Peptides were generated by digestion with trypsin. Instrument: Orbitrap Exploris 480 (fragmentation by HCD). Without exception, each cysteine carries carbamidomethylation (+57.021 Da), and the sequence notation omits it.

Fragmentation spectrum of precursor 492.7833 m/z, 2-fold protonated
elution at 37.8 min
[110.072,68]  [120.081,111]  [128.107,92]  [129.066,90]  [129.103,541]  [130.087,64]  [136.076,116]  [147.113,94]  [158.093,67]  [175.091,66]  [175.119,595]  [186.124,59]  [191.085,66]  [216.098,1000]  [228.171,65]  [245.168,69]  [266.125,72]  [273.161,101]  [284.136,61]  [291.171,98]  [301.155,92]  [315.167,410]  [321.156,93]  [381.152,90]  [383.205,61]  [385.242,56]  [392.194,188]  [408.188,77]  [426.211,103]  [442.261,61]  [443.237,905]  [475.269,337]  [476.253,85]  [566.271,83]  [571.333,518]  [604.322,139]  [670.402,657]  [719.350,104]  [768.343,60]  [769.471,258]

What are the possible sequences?
TNVVKPGNR (0.99)

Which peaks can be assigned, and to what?
216.098 -> b2 | 443.237 -> y4 | 670.402 -> y6 | 175.119 -> y1 | 571.333 -> y5 | 315.167 -> b3 | 769.471 -> y7 | 426.211 -> y4-17 | 158.093 -> y1-17 | 228.171 -> int(VK) | 442.261 -> y8^2 | 385.242 -> y7^2

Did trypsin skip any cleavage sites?
Count: 0.

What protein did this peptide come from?
Pyruvate kinase (A0A8R1WK82), residues 230 to 238 (shared; other genes: 3).

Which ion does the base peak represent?
The peak at m/z 216.098 comes from b2, that is, the first 2 residues (TN), charge 1+.

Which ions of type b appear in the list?
b2 and b3.